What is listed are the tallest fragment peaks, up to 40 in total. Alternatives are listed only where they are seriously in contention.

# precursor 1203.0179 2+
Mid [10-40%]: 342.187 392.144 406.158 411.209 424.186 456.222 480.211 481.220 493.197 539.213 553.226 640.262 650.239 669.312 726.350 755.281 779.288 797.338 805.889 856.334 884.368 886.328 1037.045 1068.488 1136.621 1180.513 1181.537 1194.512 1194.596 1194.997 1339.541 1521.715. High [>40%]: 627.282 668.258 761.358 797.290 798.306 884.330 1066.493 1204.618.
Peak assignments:
b3 392.144
FEE internal 406.158
EFF internal 424.186
PPFN internal 456.222
y4 480.211
b4 539.213
EFFE internal 553.226
y5 627.282
a5 640.262
b5-H2O 650.239
b5 668.258
y6 726.350
y13^2+ 761.358
b6-H2O 779.288
b6 797.290
a7 856.334
b7 884.330
y9 1066.493
y10 1180.513
precursor-NH3^2+ 1194.512
b11 1339.541
y13 1521.715
Proposed peptides:
1) DEFFEESPPFNPDQVFSDMK - 0.99
Calculated mass: 2404.0205 Da
Matched intensity: 64%
Neutral mass: 2404.021 Da
Residues whose order the peaks leave open: D1-F3, P8-F10, P12-Q14, S17-K20

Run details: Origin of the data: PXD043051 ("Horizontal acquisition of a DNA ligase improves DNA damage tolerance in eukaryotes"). Taxonomy: Adineta vaga. The peptides result from digestion with trypsin. The instrument used was timsTOF Pro.